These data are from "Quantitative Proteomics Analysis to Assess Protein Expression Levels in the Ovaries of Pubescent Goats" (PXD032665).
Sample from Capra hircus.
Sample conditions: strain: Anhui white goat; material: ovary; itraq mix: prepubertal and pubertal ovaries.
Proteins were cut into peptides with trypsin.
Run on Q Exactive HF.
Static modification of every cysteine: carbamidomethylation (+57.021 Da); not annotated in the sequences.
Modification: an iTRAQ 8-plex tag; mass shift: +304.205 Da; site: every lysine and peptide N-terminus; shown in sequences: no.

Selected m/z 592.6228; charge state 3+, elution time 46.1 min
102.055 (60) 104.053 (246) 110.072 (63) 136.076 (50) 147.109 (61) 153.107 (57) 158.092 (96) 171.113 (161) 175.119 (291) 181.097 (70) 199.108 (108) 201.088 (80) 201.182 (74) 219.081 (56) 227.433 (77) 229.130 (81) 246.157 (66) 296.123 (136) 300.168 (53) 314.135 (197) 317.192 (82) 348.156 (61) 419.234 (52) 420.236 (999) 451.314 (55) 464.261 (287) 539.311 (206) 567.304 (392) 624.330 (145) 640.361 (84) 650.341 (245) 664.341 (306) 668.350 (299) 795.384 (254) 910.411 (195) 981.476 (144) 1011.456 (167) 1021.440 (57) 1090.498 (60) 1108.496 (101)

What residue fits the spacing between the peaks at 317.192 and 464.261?
Subtraction gives 147.069, which matches the residue mass of phenylalanine (F) (147.068).

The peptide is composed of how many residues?
Length: 13 residues.

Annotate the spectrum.
y1 at 175.119; y2 at 246.157; y3 at 317.192; y4 at 464.261; y6 at 664.341; y7 at 795.384; y8 at 910.411; y9 at 1011.456; y10 at 1108.496; b1 at 420.236; b2 at 567.304; b3 at 668.350; b6 at 981.476; y1-NH3 at 158.092; y2-NH3 at 229.130; y3-NH3 at 300.168; y10-H2O at 1090.498; b3-H2O at 650.341; a2 at 539.311; a3 at 640.361; internal TP-CO at 171.113; internal TP-H2O at 181.097; internal TP at 199.108; internal AE at 201.088; internal PTD-H2O at 296.123; internal PTD at 314.135; internal AEF at 348.156; E immonium at 102.055; M immonium at 104.053

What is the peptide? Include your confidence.
DFTPTDMAEFAAR
ID confidence: secure

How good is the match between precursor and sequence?
Theoretical m/z = 592.6240, thus error = -2.1 ppm.

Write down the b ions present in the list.
b1, b2, b3 and b6.

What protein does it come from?
Acetyl-CoA acyltransferase 2 (ACAA2, A0A452FY94), residues 27 to 39 (shared; other genes: 2).